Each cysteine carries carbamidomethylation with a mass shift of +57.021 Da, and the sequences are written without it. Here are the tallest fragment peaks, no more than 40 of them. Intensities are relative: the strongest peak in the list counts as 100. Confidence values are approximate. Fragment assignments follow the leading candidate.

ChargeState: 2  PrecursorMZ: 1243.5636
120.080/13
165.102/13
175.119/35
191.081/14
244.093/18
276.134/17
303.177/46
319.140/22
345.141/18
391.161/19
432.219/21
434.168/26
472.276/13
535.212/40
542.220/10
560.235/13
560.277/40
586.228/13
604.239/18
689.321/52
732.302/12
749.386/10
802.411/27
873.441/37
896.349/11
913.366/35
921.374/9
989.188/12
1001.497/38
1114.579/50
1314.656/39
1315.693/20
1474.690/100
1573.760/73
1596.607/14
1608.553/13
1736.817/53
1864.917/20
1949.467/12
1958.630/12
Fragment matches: 175.119: y1; 303.177: y2; 432.219: y3; 560.277: y4; 689.321: y5; 802.411: y6; 873.441: y7; 1001.497: y8; 1114.579: y9; 1314.656: y11; 1474.690: y12; 1573.760: y13; 1736.817: y14; 191.081: b1; 319.140: b2; 434.168: b3; 535.212: b4; 913.366: b7; 604.239: b5-H2O; 896.349: b7-NH3; 244.093: int(QD); 345.141: int(QDT); 120.080: immonium F
Proposed peptides:
  (+43.01)-FQDTSQYVCAELQALEQEQR - 99%
Precursor mass error: -2.1 ppm | Share of listed intensity explained: 78% | Backbone bonds with an ion: 17 of 19 | Protein: EH domain-binding protein 1-like protein 1 (EHBP1L1, Q8N3D4) | Species: Homo sapiens

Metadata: The origin of the sample is Homo sapiens. Experimental condition: clinical group: histologically normal; time: adult; material: monocytes; extract: basic reversed-phase peptide fractionation; method: basic reversed-phase fractionation, LTQ Orbitrap Elite; fraction: 06. The peptides result from digestion with trypsin. For these spectra the fragmentation method was HCD.